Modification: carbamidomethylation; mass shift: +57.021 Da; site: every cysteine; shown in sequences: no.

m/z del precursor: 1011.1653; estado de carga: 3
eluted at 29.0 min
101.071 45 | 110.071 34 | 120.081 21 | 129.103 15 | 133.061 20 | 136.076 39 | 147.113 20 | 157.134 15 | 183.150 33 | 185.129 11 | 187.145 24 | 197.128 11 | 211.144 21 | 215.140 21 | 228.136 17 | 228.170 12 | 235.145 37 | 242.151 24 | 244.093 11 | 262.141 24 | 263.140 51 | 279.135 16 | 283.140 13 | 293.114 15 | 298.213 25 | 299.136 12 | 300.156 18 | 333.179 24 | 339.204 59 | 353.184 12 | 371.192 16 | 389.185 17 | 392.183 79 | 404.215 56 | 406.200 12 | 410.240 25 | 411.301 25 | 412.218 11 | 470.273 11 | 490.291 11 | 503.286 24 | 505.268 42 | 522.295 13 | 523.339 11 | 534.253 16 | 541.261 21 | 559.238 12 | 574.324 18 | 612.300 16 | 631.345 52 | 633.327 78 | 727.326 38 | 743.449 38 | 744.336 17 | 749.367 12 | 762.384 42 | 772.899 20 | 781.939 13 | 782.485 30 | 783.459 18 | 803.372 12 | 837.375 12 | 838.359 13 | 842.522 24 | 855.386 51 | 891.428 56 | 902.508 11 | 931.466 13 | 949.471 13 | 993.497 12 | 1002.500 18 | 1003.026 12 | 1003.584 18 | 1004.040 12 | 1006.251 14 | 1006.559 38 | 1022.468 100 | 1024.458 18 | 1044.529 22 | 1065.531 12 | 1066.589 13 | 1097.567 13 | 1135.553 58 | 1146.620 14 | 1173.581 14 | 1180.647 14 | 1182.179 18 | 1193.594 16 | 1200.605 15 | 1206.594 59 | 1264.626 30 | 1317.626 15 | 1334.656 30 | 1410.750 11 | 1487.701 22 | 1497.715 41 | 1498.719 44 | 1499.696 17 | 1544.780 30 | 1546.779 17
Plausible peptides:
  VYELQPSNLEADQPLQAIMEMGAVAADK - 99%
PTMs: none
Elemental formula: C131H211N33O45S2
Calculated monoisotopic mass: 3030.4678 Da
Intensity explained: 57%
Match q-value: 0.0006
Protein match: BAG family molecular chaperone regulator 3 (BAG3, O95817)
Protein positions: 507-534
Observed mass: 3030.474 Da
Cleavage: one end was not made by the enzyme
Order not shown by the fragments: V1-Y2, P6-N8, A11-Q13, P14-L15
Assignments: 1022.468 = y(10)+; 392.183 = b(3)+; 633.327 = b(5)+; 1206.594 = y(12)+; 339.204 = internal-LQP; 1135.553 = y(11)+; 891.428 = y(9)+; 404.215 = y(4)+; 631.345 = y(7)+; 263.140 = b(2)+; 101.071 = imm(Q); 762.384 = y(8)+; 505.268 = b(4)+; 136.076 = imm(Y); 235.145 = a(2)+; 183.150 = internal-PL-CO; 1334.656 = y(13)+; 1544.780 = y(15)+; 410.240 = internal-PLQA; 503.286 = y(5)+; 333.179 = y(3)+; 242.151 = internal-LQ; 262.141 = y(2)+; 1487.701 = b(13)+; 1044.529 = b(9)+; 211.144 = internal-PL; 541.261 = internal-PSNLE; 147.113 = y(1)+; 772.899 = y(15)++; 574.324 = y(6)+; 228.136 = internal-NL; 371.192 = internal-ELQ; 612.300 = internal-PSNLEA; 293.114 = internal-YE; 157.134 = internal-AI-CO; 1317.626 = y(13)-NH3+; 129.103 = y(1)-H2O+; 1173.581 = b(10)+; 931.466 = b(8)+; 299.136 = internal-PSN; 353.184 = internal-ELQ-H2O; 406.200 = internal-YEL; 185.129 = internal-AI; 412.218 = internal-PSNL; 244.093 = internal-DQ

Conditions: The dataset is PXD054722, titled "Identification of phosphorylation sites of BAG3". The biological source of the sample is Homo sapiens. Sample details: strain: HEK293; material: cells; genotype: BAG3-FLAG + CaMKIIβ(D-S)-Myc overexpression; extract: anti-FLAG immunoprecipitate, BAG3 gel band, trypsin digest. The protein sample was treated with trypsin for digestion. Spectra were acquired by HCD fragmentation; the instrument was Q Exactive.